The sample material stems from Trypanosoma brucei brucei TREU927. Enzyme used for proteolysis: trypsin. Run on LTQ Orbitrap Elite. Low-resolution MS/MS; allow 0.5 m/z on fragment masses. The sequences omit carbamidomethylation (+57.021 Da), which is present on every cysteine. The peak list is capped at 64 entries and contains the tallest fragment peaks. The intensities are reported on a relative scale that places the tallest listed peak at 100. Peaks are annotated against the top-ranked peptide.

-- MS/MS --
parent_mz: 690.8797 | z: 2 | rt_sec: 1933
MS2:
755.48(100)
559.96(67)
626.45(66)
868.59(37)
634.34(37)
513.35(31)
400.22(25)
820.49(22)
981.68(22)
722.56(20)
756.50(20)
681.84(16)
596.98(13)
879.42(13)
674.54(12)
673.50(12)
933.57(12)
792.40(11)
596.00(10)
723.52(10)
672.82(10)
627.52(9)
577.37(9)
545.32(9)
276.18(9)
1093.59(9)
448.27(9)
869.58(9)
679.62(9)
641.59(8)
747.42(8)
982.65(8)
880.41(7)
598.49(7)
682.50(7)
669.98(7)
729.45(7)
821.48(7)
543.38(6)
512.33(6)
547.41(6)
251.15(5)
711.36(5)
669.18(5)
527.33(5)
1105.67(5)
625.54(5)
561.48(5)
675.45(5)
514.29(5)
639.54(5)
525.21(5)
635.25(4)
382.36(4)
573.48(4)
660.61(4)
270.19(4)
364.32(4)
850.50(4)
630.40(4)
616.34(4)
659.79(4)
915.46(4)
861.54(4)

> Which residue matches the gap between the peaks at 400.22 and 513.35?
The gap amounts to 113.13; the matching residue is leucine or isoleucine (L/I) at residue mass 113.08.

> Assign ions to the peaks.
448.27 y4; 545.32 y5 +P; 755.48 y7 +PL; 868.59 y8 +I; 981.68 y9 +L; 559.96 y10^2 +H; 641.59 y11^2 +Y; 400.22 b3 +VYH; 513.35 b4 +L; 626.45 b5 +I; 723.52 b6 +P; 933.57 b8 +LP; 527.33 y5-H2O; 850.50 y8-H2O; 382.36 b3-H2O; 598.49 a5; 681.84 precursor-H2O^2; 514.29 b4 iso1; 627.52 b5 iso1; 756.50 y7 iso1; 869.58 y8 iso1; 982.65 y9 iso1

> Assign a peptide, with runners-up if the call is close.
VYHLIPLPEGDK
Confidence in the match: firm
Runners-up: -

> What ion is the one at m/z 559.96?
m/z 559.96 is labelled y10^2, which refers to the last 10 residues (HLIPLPEGDK), charge 2+.

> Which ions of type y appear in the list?
y4, y5, y7, y8, y9, y10 and y11.

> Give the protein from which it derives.
SAM-dependent MTase RsmB/NOP-type domain-containing protein (Tb11.01.8230, Q381D3), residues 582 to 593.

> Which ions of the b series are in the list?
b3, b4, b5, b6 and b8.